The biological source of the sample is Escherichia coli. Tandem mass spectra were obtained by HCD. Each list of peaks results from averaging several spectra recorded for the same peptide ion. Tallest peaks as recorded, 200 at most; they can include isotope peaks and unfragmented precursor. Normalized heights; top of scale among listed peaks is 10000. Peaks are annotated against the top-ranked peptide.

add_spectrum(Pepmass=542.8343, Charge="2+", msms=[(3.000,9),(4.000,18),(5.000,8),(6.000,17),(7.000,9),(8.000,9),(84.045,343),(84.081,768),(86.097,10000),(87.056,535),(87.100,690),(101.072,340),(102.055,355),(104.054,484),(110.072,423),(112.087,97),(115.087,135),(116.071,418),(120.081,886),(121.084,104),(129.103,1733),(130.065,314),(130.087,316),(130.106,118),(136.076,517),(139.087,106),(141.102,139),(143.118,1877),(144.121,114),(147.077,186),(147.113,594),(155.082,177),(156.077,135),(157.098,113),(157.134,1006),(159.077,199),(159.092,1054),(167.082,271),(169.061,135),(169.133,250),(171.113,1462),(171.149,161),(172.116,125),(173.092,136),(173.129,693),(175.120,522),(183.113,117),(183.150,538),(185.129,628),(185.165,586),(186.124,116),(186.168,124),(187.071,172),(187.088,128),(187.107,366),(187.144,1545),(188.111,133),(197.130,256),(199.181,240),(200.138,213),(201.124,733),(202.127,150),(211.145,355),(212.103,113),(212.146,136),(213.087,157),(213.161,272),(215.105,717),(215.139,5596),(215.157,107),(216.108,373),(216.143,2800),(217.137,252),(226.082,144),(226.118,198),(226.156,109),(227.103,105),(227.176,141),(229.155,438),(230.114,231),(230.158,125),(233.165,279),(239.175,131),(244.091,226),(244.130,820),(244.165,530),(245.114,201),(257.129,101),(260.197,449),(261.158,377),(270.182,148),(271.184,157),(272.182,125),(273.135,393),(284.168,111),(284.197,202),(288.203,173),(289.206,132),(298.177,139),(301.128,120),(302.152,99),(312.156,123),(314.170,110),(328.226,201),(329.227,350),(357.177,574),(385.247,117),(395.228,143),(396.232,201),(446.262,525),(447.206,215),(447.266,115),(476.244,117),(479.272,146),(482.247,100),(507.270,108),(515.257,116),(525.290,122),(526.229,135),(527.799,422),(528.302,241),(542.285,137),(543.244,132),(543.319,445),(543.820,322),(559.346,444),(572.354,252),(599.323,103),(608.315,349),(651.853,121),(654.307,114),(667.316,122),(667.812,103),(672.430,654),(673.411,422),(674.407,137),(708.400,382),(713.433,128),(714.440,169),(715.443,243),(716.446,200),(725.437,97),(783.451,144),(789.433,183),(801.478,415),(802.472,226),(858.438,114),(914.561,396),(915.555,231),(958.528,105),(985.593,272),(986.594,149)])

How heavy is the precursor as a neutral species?
With 1.00728 as the proton mass, (m/z − 1.00728) × 2 = 1083.654 Da.

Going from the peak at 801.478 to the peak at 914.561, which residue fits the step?
The gap amounts to 113.083; the matching residue is leucine or isoleucine (L/I) at residue mass 113.084.

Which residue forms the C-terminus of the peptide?
Lysine (K).

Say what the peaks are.
mz,ion
147.113,y1
260.197,y2
446.262,y4
559.346,y5
672.430,y6
801.478,y7
914.561,y8
985.593,y9
171.113,b2
284.197,b3
129.103,y1-H2O
130.087,y1-NH3
395.228,b4-H2O
143.118,a2
314.170,int ALE
84.045,imm E-H2O
84.081,imm K-NH3
86.097,imm L/I
102.055,imm E
87.100,imm L/I isotope
130.106,y1-H2O isotope
144.121,a2 isotope
172.116,b2 isotope
447.266,y4 isotope
802.472,y7 isotope
915.555,y8 isotope
986.594,y9 isotope

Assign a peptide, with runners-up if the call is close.
VALELLGEIK
Reliability: near certain

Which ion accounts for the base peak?
The peak at m/z 86.097 comes from imm L/I, that is, the immonium ion of leucine or isoleucine.

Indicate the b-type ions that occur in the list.
b2 and b3.

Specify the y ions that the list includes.
y1, y2, y4, y5, y6, y7, y8 and y9.